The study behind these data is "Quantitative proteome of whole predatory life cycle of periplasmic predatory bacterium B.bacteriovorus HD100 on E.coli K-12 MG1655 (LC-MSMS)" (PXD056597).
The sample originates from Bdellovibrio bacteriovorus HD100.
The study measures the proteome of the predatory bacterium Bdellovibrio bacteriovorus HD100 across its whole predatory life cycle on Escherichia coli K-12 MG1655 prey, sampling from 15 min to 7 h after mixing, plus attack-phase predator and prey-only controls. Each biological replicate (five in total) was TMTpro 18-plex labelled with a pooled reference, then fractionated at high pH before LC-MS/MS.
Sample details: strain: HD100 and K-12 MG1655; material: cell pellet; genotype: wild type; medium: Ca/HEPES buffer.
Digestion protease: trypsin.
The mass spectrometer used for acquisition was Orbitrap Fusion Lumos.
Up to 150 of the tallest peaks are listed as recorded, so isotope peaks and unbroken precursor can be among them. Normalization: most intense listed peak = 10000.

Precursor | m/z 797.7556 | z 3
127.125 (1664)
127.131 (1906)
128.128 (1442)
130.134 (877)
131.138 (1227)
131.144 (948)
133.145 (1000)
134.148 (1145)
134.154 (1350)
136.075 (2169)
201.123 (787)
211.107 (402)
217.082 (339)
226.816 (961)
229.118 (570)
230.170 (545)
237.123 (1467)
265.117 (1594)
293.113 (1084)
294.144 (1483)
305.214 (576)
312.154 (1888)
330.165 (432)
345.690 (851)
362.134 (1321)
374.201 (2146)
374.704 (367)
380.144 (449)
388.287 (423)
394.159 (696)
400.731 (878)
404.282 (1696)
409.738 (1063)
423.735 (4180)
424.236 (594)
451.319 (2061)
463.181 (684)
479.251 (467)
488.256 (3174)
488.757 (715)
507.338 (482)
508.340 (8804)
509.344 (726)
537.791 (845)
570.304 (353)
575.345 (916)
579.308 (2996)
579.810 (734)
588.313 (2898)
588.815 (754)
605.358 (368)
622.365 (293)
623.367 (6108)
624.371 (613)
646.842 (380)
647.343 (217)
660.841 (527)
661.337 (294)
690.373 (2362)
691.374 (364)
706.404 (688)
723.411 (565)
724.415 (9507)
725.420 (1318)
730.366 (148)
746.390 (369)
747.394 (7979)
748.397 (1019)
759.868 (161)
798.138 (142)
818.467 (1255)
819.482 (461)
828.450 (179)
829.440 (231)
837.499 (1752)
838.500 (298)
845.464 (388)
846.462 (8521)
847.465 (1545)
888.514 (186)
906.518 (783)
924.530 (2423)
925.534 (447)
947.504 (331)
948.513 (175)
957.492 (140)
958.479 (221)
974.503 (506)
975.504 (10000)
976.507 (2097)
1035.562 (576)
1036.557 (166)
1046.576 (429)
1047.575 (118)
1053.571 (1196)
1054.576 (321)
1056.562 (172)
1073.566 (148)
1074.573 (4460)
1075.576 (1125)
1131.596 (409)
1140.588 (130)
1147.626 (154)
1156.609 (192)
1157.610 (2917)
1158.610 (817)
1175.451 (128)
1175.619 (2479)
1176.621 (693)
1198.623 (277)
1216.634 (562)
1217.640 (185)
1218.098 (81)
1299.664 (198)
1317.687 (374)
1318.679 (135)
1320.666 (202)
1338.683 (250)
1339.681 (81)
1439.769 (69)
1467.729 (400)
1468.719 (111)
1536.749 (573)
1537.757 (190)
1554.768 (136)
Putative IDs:
* (tmtpro)-VGNDGVEVTYESLTDGK(tmtpro): high
Mass error: -0.5 ppm
Intensity explained: 78%
Backbone bonds with an ion: 15 of 16
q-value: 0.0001
Source protein: Dihydrolipoyl dehydrogenase (lpdA, Q6MJP0)
Residues: 245-261
Species: Bdellovibrio bacteriovorus
Neutral mass: 2390.245 Da
Order not shown by the fragments: G2-N3
Peak annotations: 975.504 is b7 | 724.415 is y4 | 508.340 is y2 | 846.462 is b6 | 747.394 is b5 | 623.367 is y3 | 1074.573 is b8 | 1157.610 is b9-H2O | 1175.619 is b9 | 924.530 is y6 | 690.373 is b4 | 136.075 is imm Y | 976.507 is b7 M+1 | 451.319 is y1 | 127.131 is reporter ion | 312.154 is EVT-H2O internal | 837.499 is y5 | 404.282 is b1 | 127.125 is reporter ion | 265.117 is TY internal | 847.465 is b6 M+1 | 237.123 is TY-CO internal | 128.128 is reporter ion | 134.154 is reporter ion | 362.134 is YES-H2O internal | 725.420 is y4 M+1 | 818.467 is a6 | 131.138 is reporter ion | 1053.571 is y7 | 134.148 is reporter ion | 1075.576 is b8 M+1 | 293.113 is YE internal | 748.397 is b5 M+1 | 133.145 is reporter ion | 131.144 is reporter ion | 575.345 is b3 | 130.134 is reporter ion | 1158.610 is b9-H2O M+1 | 201.123 is VT internal | 906.518 is y6-H2O | 509.344 is y2 M+1 | 394.159 is TYE internal | 1176.621 is b9 M+1 | 706.404 is y4-H2O | 624.371 is y3 M+1 | 1035.562 is y7-H2O | 305.214 is cleaved tag | 1536.749 is b12-H2O | 229.118 is VE internal | 1216.634 is y8 | 819.482 is y5-H2O | 380.144 is YES internal | 925.534 is y6 M+1 | 330.165 is EVT internal | 1046.576 is a8 | 211.107 is VE-H2O internal | 1467.729 is b11 | 1317.687 is y9 | 605.358 is y3-H2O | 691.374 is b4 M+1 | 217.082 is ES internal | 947.504 is a7 | 1054.576 is y7 M+1 | 838.500 is y5 M+1 | 1198.623 is y8-H2O | 1338.683 is b10 | 829.440 is b6-NH3 | 958.479 is b7-NH3 | 1320.666 is b10-H2O | 1299.664 is y9-H2O | 1537.757 is b12-H2O M+1 | 1217.640 is y8 M+1 | 828.450 is b6-H2O | 948.513 is a7 M+1 | 1056.562 is b8-H2O | 1036.557 is y7-H2O M+1 | 1147.626 is a9 | 730.366 is b5-NH3 | 957.492 is b7-H2O | 1554.768 is b12 | 1318.679 is y9 M+1 | 1047.575 is a8 M+1 | 1339.681 is b10 M+1